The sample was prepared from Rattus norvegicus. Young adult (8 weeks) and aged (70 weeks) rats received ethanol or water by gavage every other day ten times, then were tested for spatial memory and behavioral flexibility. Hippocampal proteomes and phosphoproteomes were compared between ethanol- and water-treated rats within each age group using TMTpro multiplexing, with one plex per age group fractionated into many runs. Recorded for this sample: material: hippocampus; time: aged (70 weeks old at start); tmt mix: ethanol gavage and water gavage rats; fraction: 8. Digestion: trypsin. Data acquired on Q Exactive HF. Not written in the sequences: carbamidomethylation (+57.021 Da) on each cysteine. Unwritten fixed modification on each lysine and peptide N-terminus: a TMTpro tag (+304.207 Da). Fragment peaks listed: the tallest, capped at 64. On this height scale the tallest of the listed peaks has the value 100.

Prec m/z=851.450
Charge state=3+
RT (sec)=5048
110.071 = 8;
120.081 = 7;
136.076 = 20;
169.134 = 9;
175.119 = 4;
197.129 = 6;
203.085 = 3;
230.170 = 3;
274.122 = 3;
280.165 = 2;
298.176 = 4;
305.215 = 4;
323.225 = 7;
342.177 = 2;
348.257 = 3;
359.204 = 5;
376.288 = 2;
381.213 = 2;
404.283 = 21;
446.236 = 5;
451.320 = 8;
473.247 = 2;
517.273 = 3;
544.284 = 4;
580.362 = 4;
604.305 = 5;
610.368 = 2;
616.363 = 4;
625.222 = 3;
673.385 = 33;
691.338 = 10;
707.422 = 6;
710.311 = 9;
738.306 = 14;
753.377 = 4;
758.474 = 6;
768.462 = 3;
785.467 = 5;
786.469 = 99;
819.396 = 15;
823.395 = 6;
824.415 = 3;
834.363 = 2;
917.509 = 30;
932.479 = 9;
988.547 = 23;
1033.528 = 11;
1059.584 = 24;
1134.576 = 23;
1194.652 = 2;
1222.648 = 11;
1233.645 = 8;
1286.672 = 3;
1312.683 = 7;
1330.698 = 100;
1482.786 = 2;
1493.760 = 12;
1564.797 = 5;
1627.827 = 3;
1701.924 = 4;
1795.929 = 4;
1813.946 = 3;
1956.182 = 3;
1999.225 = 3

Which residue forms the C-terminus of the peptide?
That is arginine (R).

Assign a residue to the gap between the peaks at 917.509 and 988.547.
They sit 71.038 apart, and that matches alanine (A) (residue mass 71.037).

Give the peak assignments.
175.119 = y1+; 359.204 = y3+; 446.236 = y4+; 517.273 = y5+; 604.305 = y6+; 691.338 = y7+; 819.396 = y8+; 932.479 = y9+; 1033.528 = y10+; 1134.576 = y11+; 1233.645 = y12+; 1330.698 = y13+; 1493.760 = y14+; 1564.797 = y15+; 404.283 = b1+; 616.363 = b3+; 673.385 = b4+; 786.469 = b5+; 917.509 = b6+; 988.547 = b7+; 1059.584 = b8+; 1222.648 = b9+; 342.177 = y3-NH3+; 1312.683 = y13-H2O+; 768.462 = b5-H2O+; 376.288 = a1+; 758.474 = a5+; 1194.652 = a9+; 169.134 = int PV-CO; 197.129 = int PV; 203.085 = int MA; 274.122 = int MAA; 280.165 = int PVT-H2O; 298.176 = int PVT; 136.076 = Y immonium; 305.215 = cleaved tag

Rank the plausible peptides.
VPDGIMAAYPVTTLQSSASPSR [99%]

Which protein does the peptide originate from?
Hormone-sensitive lipase (Lipe, P15304), residues 743 to 764.

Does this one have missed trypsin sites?
No, none.